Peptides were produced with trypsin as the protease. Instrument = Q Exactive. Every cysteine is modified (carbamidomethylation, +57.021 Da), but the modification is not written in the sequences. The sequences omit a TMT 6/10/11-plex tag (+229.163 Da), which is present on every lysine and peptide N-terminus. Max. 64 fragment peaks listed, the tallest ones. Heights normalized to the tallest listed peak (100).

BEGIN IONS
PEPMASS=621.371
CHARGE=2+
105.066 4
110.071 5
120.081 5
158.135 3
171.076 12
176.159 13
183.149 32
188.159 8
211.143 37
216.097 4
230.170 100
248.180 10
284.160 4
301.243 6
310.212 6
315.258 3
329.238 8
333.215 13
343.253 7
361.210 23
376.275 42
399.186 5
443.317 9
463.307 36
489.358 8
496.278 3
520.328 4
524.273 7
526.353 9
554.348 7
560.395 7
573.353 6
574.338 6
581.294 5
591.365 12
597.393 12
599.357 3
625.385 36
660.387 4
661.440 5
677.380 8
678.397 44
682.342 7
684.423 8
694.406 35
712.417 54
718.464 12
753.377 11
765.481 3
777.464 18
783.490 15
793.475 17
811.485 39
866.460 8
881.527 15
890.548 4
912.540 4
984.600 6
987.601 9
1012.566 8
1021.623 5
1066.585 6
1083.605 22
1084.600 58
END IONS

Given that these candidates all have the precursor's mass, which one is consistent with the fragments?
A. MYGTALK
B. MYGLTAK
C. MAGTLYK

Option A, MYGTALK.

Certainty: 99%
Matched peaks:
230.170: whole tag
333.215: a(1)
361.210: b(1)
376.275: y(1)
489.358: y(2)
496.278: a(2)
524.273: b(2)
560.395: y(3)
581.294: b(3)
661.440: y(4)
682.342: b(4)
718.464: y(5)
753.377: b(5)
866.460: b(6)
881.527: y(6)